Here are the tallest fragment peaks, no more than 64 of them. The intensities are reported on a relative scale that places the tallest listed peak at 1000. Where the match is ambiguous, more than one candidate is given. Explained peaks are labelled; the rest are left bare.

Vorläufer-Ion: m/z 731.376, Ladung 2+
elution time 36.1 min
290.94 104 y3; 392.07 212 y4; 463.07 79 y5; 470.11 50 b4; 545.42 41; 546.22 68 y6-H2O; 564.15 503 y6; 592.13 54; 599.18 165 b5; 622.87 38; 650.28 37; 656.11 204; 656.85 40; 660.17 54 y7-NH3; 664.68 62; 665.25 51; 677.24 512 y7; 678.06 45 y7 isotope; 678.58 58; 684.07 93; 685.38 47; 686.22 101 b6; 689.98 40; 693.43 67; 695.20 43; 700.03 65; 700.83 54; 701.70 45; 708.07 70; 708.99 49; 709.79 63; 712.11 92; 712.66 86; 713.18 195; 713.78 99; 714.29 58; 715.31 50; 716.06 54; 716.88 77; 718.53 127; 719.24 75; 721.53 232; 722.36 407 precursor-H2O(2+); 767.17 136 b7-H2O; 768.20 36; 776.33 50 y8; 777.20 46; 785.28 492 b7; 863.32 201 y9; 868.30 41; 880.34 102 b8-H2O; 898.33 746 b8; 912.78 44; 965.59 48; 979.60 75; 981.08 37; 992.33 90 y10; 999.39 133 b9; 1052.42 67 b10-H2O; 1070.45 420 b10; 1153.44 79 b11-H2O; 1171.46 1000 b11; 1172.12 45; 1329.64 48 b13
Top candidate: LDQIESVITATSAN [99%]
Molecular formula: C61H104N16O25; Calculated mass: 1460.7359 Da; Matched intensity: 68%; Observed mass: 1460.737 Da; Peptide ends: one end was not made by the enzyme

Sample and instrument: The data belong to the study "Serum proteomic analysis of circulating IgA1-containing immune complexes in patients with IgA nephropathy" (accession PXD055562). Source organism: Homo sapiens. The study asks which serum proteins travel with IgA1 in circulating immune complexes in IgA nephropathy. Serum IgA1 from patients and healthy controls was purified and separated by size exclusion chromatography into three molecular forms: immune complexes, polymeric IgA1 and monomeric IgA1. Each form was proteolytically digested and its proteome profiled by LC-MS. Sample conditions: material: blood serum; extract: monomeric IgA1 fraction. Proteolysis: trypsin. Data acquired on LTQ Orbitrap Velos. Expect fragment mass errors of up to 0.5 m/z.